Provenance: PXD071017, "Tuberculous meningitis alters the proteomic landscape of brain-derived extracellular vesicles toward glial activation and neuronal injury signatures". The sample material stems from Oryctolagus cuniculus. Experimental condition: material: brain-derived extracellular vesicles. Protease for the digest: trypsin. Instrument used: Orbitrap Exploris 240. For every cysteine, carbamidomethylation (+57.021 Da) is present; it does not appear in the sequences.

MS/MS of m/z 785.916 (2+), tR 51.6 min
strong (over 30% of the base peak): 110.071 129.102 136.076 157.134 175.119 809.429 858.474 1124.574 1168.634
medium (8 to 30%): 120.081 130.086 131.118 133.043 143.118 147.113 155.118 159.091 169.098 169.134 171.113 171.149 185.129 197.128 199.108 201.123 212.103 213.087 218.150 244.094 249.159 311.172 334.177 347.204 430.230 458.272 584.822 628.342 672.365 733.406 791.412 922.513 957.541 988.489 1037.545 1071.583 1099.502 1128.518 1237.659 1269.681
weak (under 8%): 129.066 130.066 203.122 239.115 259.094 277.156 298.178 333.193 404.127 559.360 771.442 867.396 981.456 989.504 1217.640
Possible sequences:
1) GLYLSDIPLHDATR [very high, 99%]
Elemental formula: C70H111N19O22 | Cleavages seen: 8 of 13 | Protein match: Guanylate cyclase soluble subunit beta-1 (GUCY1B1, A0A5F9C2Q3) | Taxon: Oryctolagus cuniculus | Measured neutral mass: 1569.817 Da | Order taken from the database: G1-L2, P8-D11, A12-T13
Ion assignments:
mz,ion
110.071,Imm-H
136.076,Imm-Y
143.118,a2
171.113,b2
175.119,y1
334.177,b3
347.204,y3
791.412,y7-H2O
809.429,y7
922.513,y8
1037.545,y9
1124.574,y10
1237.659,y11